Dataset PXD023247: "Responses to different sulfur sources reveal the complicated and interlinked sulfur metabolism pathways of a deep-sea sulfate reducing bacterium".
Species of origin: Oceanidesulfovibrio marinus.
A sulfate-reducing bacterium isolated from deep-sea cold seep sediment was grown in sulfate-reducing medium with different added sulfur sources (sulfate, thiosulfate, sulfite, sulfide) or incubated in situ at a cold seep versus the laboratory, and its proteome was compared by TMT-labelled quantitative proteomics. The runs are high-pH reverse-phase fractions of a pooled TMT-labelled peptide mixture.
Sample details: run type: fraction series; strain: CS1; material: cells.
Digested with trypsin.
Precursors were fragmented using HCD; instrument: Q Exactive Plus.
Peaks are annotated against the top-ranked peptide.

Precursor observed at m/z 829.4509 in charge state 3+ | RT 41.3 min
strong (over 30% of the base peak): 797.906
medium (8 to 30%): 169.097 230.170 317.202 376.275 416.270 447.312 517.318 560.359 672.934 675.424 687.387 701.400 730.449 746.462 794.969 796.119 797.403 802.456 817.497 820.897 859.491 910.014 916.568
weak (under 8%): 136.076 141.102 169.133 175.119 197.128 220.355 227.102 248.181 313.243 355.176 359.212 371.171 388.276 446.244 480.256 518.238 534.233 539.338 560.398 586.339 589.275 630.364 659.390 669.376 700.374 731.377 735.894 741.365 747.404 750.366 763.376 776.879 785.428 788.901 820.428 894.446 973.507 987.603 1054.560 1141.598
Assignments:
| m/z | ion |
|---|---|
| 376.275 | y1 |
| 447.312 | y2 |
| 560.398 | y3 |
| 675.424 | y4 |
| 746.462 | y5 |
| 817.497 | y6 |
| 916.568 | y7 |
| 987.603 | y8 |
| 672.934 | y9^2+ |
| 730.449 | y10^2+ |
| 794.969 | y11^2+ |
| 859.491 | y12^2+ |
| 910.014 | y13^2+ |
| 317.202 | b1 |
| 416.270 | b2 |
| 517.318 | b3 |
| 750.366 | b9^2+ |
| 741.365 | b9-H2O^2+ |
| 776.879 | b10-H2O^2+ |
| 388.276 | a2 |
| 731.377 | internal EEDK[TMT6plex] |
| 230.170 | cleaved tag |
Rank 1: [TMT6plex]-SVTC[Trioxidation]TEEDK[TMT6plex]AVAADLAK[TMT6plex] (confidence 0.90)
Modifications: a TMT 6/10/11-plex tag on the N-terminus, trioxidation on C4, a TMT 6/10/11-plex tag on K9 and a TMT 6/10/11-plex tag on K17 | Species: Oceanidesulfovibrio marinus | Measured neutral mass: 2485.331 Da | Residues whose order the peaks leave open: none